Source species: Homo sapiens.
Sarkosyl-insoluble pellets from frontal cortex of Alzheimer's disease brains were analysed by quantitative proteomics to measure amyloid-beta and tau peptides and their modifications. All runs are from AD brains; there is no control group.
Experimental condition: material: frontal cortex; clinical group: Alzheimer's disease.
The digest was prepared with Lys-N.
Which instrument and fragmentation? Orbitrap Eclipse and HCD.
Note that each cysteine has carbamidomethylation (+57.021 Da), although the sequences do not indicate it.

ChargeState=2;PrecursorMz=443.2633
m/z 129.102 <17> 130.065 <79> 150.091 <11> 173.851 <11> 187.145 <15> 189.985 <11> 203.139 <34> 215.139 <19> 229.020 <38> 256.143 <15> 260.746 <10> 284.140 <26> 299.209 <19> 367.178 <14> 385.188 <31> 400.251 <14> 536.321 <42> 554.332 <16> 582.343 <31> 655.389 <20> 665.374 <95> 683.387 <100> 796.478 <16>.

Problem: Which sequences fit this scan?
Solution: KGLPWTLA
Reliability: almost certain, 99%
Next best: none found

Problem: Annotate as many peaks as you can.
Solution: b6+ = 683.387, b6-H2O+ = 665.374, y2+ = 203.139, b5+ = 582.343, PWT internal = 385.188, PW internal = 284.140, b3+ = 299.209, TL internal = 215.139, b7+ = 796.478, TL-CO internal = 187.145, PW-CO internal = 256.143, PWT-H2O internal = 367.178

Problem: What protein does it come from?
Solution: Oxaloacetate tautomerase FAHD1, mitochondrial (FAHD1, Q6P587), residues 112 to 119.